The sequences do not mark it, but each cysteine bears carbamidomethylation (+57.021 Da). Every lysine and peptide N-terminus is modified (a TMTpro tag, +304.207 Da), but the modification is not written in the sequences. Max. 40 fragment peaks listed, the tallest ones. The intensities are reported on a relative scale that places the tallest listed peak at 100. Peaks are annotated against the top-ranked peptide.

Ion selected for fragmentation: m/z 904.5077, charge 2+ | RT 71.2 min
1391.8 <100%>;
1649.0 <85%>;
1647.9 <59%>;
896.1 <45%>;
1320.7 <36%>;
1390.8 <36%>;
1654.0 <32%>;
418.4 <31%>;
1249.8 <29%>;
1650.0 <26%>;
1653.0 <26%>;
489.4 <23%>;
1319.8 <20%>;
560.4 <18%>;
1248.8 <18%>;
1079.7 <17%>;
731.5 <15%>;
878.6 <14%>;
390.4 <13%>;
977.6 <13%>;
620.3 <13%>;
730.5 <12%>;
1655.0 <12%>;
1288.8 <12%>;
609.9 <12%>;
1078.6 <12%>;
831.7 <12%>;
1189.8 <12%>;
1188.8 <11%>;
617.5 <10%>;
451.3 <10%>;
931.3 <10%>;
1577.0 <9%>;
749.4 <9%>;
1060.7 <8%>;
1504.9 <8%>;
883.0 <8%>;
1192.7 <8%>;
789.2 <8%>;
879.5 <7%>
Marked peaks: 390.4 a1 | 418.4 b1 | 489.4 b2 | 560.4 b3 | 617.5 b4 | 620.3 y6 | 730.5 b5 | 731.5 y7-H2O | 749.4 y7 | 831.7 b6 | 878.6 y8 | 879.5 y8 13C | 977.6 y9 | 1060.7 y10-H2O | 1078.6 y10 | 1188.8 b9 | 1248.8 y12 | 1319.8 y13 | 1390.8 y14 | 1504.9 a13
Matches: {"IAAGLTVEEVSASTR": "99%"}
PTMs: only the fixed ones
Calculated mass: 1807.0012 Da
Protein's organism: Streptomyces venezuelae
Residues whose order the peaks leave open: V10-R15

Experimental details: Species: Streptomyces venezuelae. Sample details: strain: NRRL B-65442; material: mycelium from agar colonies; time: 5 days; mixed channels: wild type and mtrA deletion, each on MYM agar and R2YE agar; genome: NZ_CP018074.1. Protein cleavage by trypsin. Peptides were fragmented with CID and the spectra were recorded on Orbitrap Eclipse. Low-resolution MS/MS; allow 0.5 m/z on fragment masses.